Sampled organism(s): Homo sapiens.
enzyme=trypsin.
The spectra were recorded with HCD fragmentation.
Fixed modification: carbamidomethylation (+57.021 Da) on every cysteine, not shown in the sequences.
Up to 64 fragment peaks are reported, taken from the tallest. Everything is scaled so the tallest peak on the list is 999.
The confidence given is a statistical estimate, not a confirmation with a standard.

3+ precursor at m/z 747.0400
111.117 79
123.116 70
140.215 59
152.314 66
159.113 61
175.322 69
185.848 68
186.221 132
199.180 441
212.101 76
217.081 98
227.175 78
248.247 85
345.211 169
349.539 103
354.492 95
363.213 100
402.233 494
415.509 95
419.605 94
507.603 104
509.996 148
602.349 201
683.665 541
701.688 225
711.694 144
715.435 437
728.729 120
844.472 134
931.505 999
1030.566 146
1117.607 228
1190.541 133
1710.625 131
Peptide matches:
- LLDGMNFMAQSVSELSLGPTK selected as M+1 0.70
- LLDGMN[+0.9840]FMAQSVSELSLGPTK 0.15
Protein match: Zinc finger FYVE domain-containing protein 1 (ZFYVE1, Q9HBF4)
Assigned peaks (best match):
111.117 79 ?
123.116 70 ?
140.215 59 ?
152.314 66 ?
159.113 61 ?
175.322 69 ?
185.848 68 ?
186.221 132 ?
199.180 441 a2
212.101 76 ?
217.081 98 int. SE
227.175 78 b2
248.247 85 ?
345.211 169 y3
349.539 103 ?
354.492 95 ?
363.213 100 ?
402.233 494 y4
415.509 95 ?
419.605 94 ?
507.603 104 ?
509.996 148 ?
602.349 201 y6
683.665 541 ?
701.688 225 ?
711.694 144 ?
715.435 437 y7
728.729 120 ?
844.472 134 y8
931.505 999 y9
1030.566 146 y10
1117.607 228 y11
1190.541 133 ?
1710.625 131 ?